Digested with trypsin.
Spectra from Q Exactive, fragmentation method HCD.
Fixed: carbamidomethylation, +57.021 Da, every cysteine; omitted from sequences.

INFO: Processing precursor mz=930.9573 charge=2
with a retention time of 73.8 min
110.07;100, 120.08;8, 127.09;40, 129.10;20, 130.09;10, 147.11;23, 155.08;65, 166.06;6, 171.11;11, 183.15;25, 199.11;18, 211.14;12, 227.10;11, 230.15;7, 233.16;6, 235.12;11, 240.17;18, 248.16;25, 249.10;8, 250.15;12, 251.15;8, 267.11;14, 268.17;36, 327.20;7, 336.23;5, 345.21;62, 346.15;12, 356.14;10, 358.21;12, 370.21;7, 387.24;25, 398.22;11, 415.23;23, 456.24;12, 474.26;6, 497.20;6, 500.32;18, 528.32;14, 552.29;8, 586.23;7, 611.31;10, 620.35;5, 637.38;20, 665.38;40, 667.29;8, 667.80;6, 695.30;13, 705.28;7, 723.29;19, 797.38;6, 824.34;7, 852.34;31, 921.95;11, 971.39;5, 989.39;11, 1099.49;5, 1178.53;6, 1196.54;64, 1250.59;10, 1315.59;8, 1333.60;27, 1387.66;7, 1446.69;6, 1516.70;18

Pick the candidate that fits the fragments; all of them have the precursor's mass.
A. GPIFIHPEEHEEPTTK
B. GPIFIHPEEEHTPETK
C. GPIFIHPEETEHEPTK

Option C: GPIFIHPEETEHEPTK. Ion types: b and y; matched: 12 for A, 14 for B and 18 for C.

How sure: 99%
Peak labels:
- y1 +K, 147.11
- y2 +T, 248.16
- y3 +P, 345.21
- y4 +E, 474.26
- y5 +H, 611.31
- y9, 1099.49
- y10 +P, 1196.54
- y11 +H, 1333.60
- y12 +I, 1446.69
- y13 2+ +F, 797.38
- b2 +GP, 155.08
- b3 +I, 268.17
- b4 +F, 415.23
- b5 +I, 528.32
- b6 +H, 665.38
- b11, 1250.59
- b12 +H, 1387.66
- b13 +E, 1516.70
- y1-H2O, 129.10
- y1-NH3, 130.09
- y2-H2O, 230.15
- y3-H2O, 327.20
- y4-H2O, 456.24
- y10-H2O, 1178.53
- y11-H2O, 1315.59
- b3-H2O, 250.15
- a2, 127.09
- a3, 240.17
- a4, 387.24
- a5, 500.32
- a6, 637.38
- parent-H2O 2+, 921.95
- internal-PT-CO, 171.11
- internal-PI-CO, 183.15
- internal-PT, 199.11
- internal-PI, 211.14
- internal-PE, 227.10
- internal-HP, 235.12
- internal-EH-H2O, 249.10
- internal-IH, 251.15
- internal-EH, 267.11
- internal-PEE, 356.14
- internal-PIF, 358.21
- internal-FIH, 398.22
- internal-ETEH, 497.20
- internal-PEETE, 586.23
- internal-PEETEH, 723.29
- immonium H, 110.07
- immonium F, 120.08